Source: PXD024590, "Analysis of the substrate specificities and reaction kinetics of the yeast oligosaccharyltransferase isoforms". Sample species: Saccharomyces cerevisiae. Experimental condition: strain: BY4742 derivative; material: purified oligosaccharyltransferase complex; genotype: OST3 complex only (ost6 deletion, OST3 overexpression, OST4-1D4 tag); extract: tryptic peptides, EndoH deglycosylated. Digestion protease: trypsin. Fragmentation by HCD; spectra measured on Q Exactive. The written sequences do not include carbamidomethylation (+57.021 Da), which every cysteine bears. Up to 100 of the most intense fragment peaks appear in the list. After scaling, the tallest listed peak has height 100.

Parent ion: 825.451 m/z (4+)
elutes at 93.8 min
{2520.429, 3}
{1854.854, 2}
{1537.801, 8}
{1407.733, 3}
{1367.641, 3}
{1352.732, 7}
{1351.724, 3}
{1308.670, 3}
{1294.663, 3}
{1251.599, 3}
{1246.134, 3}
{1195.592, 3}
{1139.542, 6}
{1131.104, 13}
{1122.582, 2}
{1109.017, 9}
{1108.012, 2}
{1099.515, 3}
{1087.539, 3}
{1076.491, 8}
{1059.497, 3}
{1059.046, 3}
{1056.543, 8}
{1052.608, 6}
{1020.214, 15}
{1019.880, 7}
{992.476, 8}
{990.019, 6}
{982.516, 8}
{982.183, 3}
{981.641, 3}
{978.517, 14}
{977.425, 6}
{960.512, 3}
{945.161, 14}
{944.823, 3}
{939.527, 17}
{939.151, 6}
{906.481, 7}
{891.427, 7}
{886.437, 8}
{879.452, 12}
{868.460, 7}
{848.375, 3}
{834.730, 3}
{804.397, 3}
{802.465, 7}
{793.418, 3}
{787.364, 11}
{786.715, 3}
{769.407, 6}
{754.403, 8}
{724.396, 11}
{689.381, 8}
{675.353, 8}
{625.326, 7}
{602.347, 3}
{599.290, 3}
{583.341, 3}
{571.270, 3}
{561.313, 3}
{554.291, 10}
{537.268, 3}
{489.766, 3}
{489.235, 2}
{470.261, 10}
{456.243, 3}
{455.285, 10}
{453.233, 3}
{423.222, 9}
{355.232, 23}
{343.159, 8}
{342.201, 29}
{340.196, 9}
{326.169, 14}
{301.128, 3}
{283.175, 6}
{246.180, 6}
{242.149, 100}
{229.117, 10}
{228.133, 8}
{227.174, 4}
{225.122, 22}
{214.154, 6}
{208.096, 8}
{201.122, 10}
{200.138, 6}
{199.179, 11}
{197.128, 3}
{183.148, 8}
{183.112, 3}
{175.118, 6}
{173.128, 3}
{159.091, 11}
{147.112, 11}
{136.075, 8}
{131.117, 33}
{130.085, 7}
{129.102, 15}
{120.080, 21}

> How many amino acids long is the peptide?
Its length is 30 residues.

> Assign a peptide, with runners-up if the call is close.
LQIIDLLNDPGKGGDIVWNNALHLSNELVK
Confidence: 99%

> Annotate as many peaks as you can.
129.10 (y_1-H2O), 130.09 (y_1-NH3), 147.11 (y_1), 159.09 (Imm-W), 214.15 (a_2), 225.12 (b_2-NH3), 242.15 (b_2), 246.18 (y_2), 283.18 (internal PGK), 340.20 (internal PGKG), 342.20 (internal IID), 343.16 (internal LND), 355.23 (b_3), 455.29 (internal IIDL), 456.24 (internal DLLN), 470.26 (y_8++), 583.34 (b_5), 602.35 (y_5), 689.38 (y_6), 754.40 (y_21+++), 769.41 (y_13++), 802.47 (y_7), 868.46 (y_24+++), 939.53 (y_8), 982.18 (y_27+++), 982.52 (y_27+++ iso1), 990.02 (y_18++), 1019.88 (y_28+++), 1020.21 (y_28+++ iso1), 1052.61 (y_9), 1122.58 (y_21-NH3++), 1131.10 (y_21++), 1351.72 (y_12), 1407.73 (y_26-NH3++), 1537.80 (y_13)

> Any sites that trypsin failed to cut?
The sequence shows 1: after K12.

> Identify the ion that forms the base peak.
m/z: 242.149 | Ion: b_2 | Description: the first 2 residues (LQ), charge 1+

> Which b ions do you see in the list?
b2, b3 and b5.

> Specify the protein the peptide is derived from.
GPI transamidase component GPI17 (GPI17, Q04080), residues 422 to 451.